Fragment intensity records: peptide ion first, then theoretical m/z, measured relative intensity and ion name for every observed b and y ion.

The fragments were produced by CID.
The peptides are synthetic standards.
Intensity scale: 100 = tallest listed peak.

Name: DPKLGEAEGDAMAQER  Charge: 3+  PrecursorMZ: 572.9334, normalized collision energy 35
    175.119[3] "y_1"
    304.162[10] "y_2"
    317.652[7] "y_5^2+"
    341.182[3] "b_3"
    353.171[5] "y_6^2+"
    356.187[1] "b_7^2+"
    410.685[5] "y_7^2+"
    420.709[19] "b_8^2+"
    432.220[30] "y_3"
    439.195[15] "y_8^2+"
    449.219[10] "b_9^2+"
    454.266[5] "b_4"
    503.257[90] "y_4"
    506.733[36] "b_10^2+"
    511.287[1] "b_5"
    539.235[4] "y_10^2+"
    542.251[100] "b_11^2+"
    607.772[64] "b_12^2+"
    632.267[3] "y_12^2+"
    634.298[67] "y_5"
    640.330[5] "b_6"
    643.290[63] "b_13^2+"
    688.809[4] "y_13^2+"
    705.335[16] "y_6"
    707.319[25] "b_14^2+"
    711.367[7] "b_7"
    752.857[8] "y_14^2+"
    771.841[14] "b_15^2+"
    820.362[5] "y_7"
    840.410[12] "b_8"
    877.383[10] "y_8"
    897.431[4] "b_9"
    1012.458[5] "b_10"
    1083.495[8] "b_11"

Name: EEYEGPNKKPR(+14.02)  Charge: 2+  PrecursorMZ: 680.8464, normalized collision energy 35
    259.092[6] "b_2"
    286.187[13] "y_2"
    377.240[5] "y_6^2+"
    405.751[31] "y_7^2+"
    414.282[26] "y_3"
    422.156[4] "b_3"
    470.272[15] "y_8^2+"
    542.377[11] "y_4"
    551.804[100] "y_9^2+"
    608.220[2] "b_5"
    616.325[21] "y_10^2+"
    656.420[11] "y_5"
    705.273[1] "b_6"
    753.473[24] "y_6"
    810.494[68] "y_7"
    819.316[1] "b_7"
    939.537[11] "y_8"
    947.411[3] "b_8"
    1075.505[11] "b_9"
    1102.600[4] "y_9"
    1172.558[2] "b_10"

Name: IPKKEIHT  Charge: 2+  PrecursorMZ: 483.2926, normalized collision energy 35
    211.144[4] "b_2"
    234.171[2] "b_4^2+"
    257.124[6] "y_2"
    339.239[9] "b_3"
    370.208[18] "y_3"
    378.224[38] "y_6^2+"
    423.763[97] "b_7^2+"
    426.751[100] "y_7^2+"
    467.334[6] "b_4"
    499.251[3] "y_4"
    596.377[6] "b_5"
    627.346[14] "y_5"
    709.461[6] "b_6"
    755.441[10] "y_6"
    852.494[6] "y_7"

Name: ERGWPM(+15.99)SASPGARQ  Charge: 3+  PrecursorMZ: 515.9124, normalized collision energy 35
    265.130[39] "b_4^2+"
    286.151[1] "b_2"
    303.178[3] "y_2"
    308.164[18] "y_6^2+"
    313.656[4] "b_5^2+"
    343.172[3] "b_3"
    374.215[6] "y_3"
    387.199[25] "y_8^2+"
    430.690[11] "b_7^2+"
    431.236[19] "y_4"
    460.716[3] "y_9^2+"
    466.208[100] "b_8^2+"
    509.724[40] "b_9^2+"
    528.289[96] "y_5"
    529.252[43] "b_4"
    558.251[7] "b_10^2+"
    586.761[3] "b_11^2+"
    615.321[65] "y_6"
    622.280[6] "b_12^2+"
    626.305[3] "b_5"
    630.793[3] "y_12^2+"
    686.358[7] "y_7"
    700.330[19] "b_13^2+"
    708.844[8] "y_13^2+"
    773.340[14] "b_6"
    860.372[3] "b_7"
    931.409[7] "b_8"
    1018.441[10] "b_9"

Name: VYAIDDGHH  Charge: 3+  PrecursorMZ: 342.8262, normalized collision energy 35
    156.077[2] "y_1"
    175.582[3] "y_3^2+"
    233.096[9] "y_4^2+"
    263.139[17] "b_2"
    290.609[3] "y_5^2+"
    334.176[3] "b_3"
    347.151[1] "y_6^2+"
    350.157[1] "y_3"
    382.670[100] "y_7^2+"
    464.201[48] "y_8^2+"
    465.184[7] "y_4"
    562.287[3] "b_5"
    580.211[18] "y_5"
    693.295[2] "y_6"

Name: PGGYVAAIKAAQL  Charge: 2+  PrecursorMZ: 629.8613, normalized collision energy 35
    212.103[4] "b_3"
    260.160[6] "y_2"
    331.198[2] "y_3"
    375.166[20] "b_4"
    393.248[1] "y_8^2+"
    402.235[5] "y_4"
    429.248[6] "b_9^2+"
    442.782[3] "y_9^2+"
    464.766[3] "b_10^2+"
    474.235[50] "b_5"
    500.285[11] "b_11^2+"
    524.313[2] "y_10^2+"
    530.330[54] "y_5"
    545.272[35] "b_6"
    552.824[3] "y_11^2+"
    564.314[40] "b_12^2+"
    581.335[4] "y_12^2+"
    616.309[26] "b_7"
    643.414[28] "y_6"
    714.451[43] "y_7"
    729.393[56] "b_8"
    785.488[100] "y_8"
    857.488[12] "b_9"
    884.556[66] "y_9"
    928.525[8] "b_10"
    999.562[42] "b_11"
    1047.620[3] "y_10"
    1104.641[3] "y_11"
    1127.621[3] "b_12"

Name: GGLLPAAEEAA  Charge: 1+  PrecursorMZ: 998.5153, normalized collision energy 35
    341.218[2] "b_4"
    438.271[2] "b_5"
    509.308[4] "b_6"
    580.345[11] "b_7"
    658.304[75] "y_7"
    709.388[21] "b_8"
    771.388[15] "y_8"
    838.430[43] "b_9"
    884.472[2] "y_9"
    909.468[100] "b_10"
    941.494[3] "y_10"

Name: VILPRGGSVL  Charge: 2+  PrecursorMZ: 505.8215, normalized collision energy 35
    213.160[41] "b_2"
    231.170[1] "y_2"
    294.677[1] "y_6^2+"
    326.244[30] "b_3"
    343.203[2] "y_7^2+"
    375.224[1] "y_4"
    390.740[2] "b_8^2+"
    399.745[68] "y_8^2+"
    432.245[4] "y_5"
    440.274[27] "b_9^2+"
    456.287[7] "y_9^2+"
    579.398[1] "b_5"
    685.399[100] "y_7"
    693.441[2] "b_7"
    780.473[3] "b_8"
    798.483[90] "y_8"
    879.541[13] "b_9"
    911.567[3] "y_9"

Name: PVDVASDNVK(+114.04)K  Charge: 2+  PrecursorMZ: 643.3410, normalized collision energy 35
    197.128[9] "b_2"
    312.155[62] "b_3"
    389.251[17] "y_2"
    411.224[29] "b_4"
    438.233[3] "y_7^2+"
    482.261[26] "b_5"
    488.319[9] "y_3"
    545.280[13] "y_9^2+"
    569.293[6] "b_6"
    570.288[3] "b_10^2+"
    594.815[7] "y_10^2+"
    602.362[26] "y_4"
    684.320[14] "b_7"
    717.389[21] "y_5"
    798.363[4] "b_8"
    804.421[90] "y_6"
    875.458[100] "y_7"
    897.431[9] "b_9"
    974.527[25] "y_8"
    1089.553[66] "y_9"
    1139.569[19] "b_10"
    1188.622[4] "y_10"

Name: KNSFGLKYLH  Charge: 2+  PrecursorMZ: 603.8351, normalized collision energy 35
    243.145[5] "b_2"
    269.161[7] "y_2"
    330.177[3] "b_3"
    365.716[1] "y_6^2+"
    388.227[2] "b_7^2+"
    432.224[17] "y_3"
    439.250[18] "y_7^2+"
    469.758[6] "b_8^2+"
    477.246[4] "b_4"
    482.766[6] "y_8^2+"
    526.300[15] "b_9^2+"
    534.267[19] "b_5"
    539.788[50] "y_9^2+"
    560.319[17] "y_4"
    647.351[12] "b_6"
    673.403[5] "y_5"
    730.425[19] "y_6"
    775.446[15] "b_7"
    877.493[12] "y_7"
    938.509[8] "b_8"
    964.525[19] "y_8"
    1051.594[100] "b_9"
    1078.568[23] "y_9"

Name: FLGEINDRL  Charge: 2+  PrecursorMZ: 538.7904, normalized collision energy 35
    261.160[26] "b_2"
    288.203[2] "y_2"
    318.181[4] "b_3"
    403.230[4] "y_3"
    408.714[2] "y_7^2+"
    447.224[14] "b_4"
    465.256[7] "y_8^2+"
    473.243[8] "b_8^2+"
    517.273[24] "y_4"
    560.308[5] "b_5"
    630.357[27] "y_5"
    674.351[1] "b_6"
    759.400[6] "y_6"
    789.378[1] "b_7"
    816.421[100] "y_7"
    929.505[2] "y_8"

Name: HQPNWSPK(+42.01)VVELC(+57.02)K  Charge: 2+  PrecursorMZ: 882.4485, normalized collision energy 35
    266.125[13] "b_2"
    307.143[3] "y_2"
    420.228[4] "y_3"
    509.249[2] "b_8^2+"
    549.270[6] "y_4"
    648.339[9] "y_5"
    663.300[5] "b_5"
    672.838[2] "b_11^2+"
    729.380[2] "b_12^2+"
    747.407[4] "y_6"
    750.332[12] "b_6"
    809.396[2] "b_13^2+"
    813.919[10] "y_13^2+"
    1014.565[18] "y_8"
    1017.490[2] "b_8"
    1101.597[14] "y_9"
    1116.558[6] "b_9"
    1215.627[6] "b_10"
    1287.677[4] "y_10"
    1344.670[5] "b_11"
    1401.719[1] "y_11"
    1457.754[5] "b_12"
    1498.772[100] "y_12"
    1617.784[1] "b_13"